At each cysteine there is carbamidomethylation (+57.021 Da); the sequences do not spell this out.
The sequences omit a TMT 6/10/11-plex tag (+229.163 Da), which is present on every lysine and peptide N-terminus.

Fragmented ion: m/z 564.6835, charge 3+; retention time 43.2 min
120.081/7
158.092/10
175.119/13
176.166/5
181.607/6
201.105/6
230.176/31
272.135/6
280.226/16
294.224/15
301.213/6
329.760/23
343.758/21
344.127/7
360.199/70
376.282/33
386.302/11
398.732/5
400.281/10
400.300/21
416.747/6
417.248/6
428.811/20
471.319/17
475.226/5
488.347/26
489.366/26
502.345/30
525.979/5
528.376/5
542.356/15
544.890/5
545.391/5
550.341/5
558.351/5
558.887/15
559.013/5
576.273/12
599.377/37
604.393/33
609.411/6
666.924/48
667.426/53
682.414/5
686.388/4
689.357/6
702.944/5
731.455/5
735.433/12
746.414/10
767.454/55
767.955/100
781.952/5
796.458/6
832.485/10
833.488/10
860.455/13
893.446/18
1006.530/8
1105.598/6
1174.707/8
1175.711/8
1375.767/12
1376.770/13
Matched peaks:
175.12	y(1)
360.20	y(4)
475.23	y(5)
576.27	y(6)
689.36	y(7)
893.45	y(9)
1006.53	y(10)
1105.60	y(11)
502.35	b(5)++
558.89	b(6)++
609.41	b(7)++
666.92	b(8)++
158.09	y(1)-NH3
272.14	y(3)-NH3
417.25	internal VLGF
120.08	F immonium
667.43	b(8)++ isotope
Best hit: KVLGFITDAGGR
Chance of being right: 99%
PTMs: only the fixed ones
Chemical formula: C71[13C]8H132N18[15N]2O20
Mass error: +8.9 ppm
Share of listed intensity explained: 31%
Bonds covered: 8 of 11
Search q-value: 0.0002
From protein: Phosphoenolpyruvate-protein phosphotransferase (ptsI, P08839)
Organism: Escherichia coli
Measured neutral mass: 1691.029 Da
Order not shown by the fragments: G4-F5, A9-G11

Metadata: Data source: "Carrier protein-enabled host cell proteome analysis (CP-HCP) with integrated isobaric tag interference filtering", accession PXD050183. The sample was sourced from Escherichia coli. DH5-alpha E. coli grown in LB, lysed, trypsin-digested, TMT-labelled and multiplexed with varying carrier proteome and BSA; analysed on Orbitrap Fusion by data-dependent MS2 or SPS-MS3 with real-time search. Conditions of this sample: strain: DH5-alpha; material: cell lysate digest; medium: LB broth. The enzyme used for digestion was trypsin. MS/MS on Orbitrap Fusion, fragmentation by HCD.